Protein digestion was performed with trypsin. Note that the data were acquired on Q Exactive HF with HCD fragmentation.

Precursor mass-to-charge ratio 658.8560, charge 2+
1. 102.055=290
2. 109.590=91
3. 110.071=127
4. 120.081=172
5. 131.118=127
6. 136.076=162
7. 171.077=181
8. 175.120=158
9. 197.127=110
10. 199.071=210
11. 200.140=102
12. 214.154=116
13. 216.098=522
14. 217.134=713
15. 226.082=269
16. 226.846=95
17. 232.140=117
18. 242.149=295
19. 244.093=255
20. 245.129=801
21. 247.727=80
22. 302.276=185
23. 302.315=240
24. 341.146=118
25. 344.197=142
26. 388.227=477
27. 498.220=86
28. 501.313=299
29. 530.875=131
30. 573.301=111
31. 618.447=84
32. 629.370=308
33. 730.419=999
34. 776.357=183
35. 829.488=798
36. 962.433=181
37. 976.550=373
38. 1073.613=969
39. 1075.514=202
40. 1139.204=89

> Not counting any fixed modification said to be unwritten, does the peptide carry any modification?
Modifications to report: none.

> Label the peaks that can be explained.
730.419: y7
1073.613: y10
245.129: int(PF)
829.488: y8
217.134: int(PF-CO)
216.098: a2
388.227: y4
976.550: y9
629.370: y6
501.313: y5
242.149: int(QI)
102.055: E immonium
226.082: b2-H2O
244.093: b2
120.081: F immonium
175.120: y1
344.197: int(PFV)
341.146: b3
232.140: y2
214.154: int(QI-CO)
573.301: int(PFVTQ)

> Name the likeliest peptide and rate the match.
- NEPFVTQIGVGR - 0.90

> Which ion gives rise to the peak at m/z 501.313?
For m/z 501.313, the assignment is y5: the last 5 residues (IGVGR), charge 1+.

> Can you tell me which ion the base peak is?
The peak at m/z 730.419 belongs to y7, i.e. the last 7 residues (TQIGVGR), charge 1+.

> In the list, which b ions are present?
b2 and b3.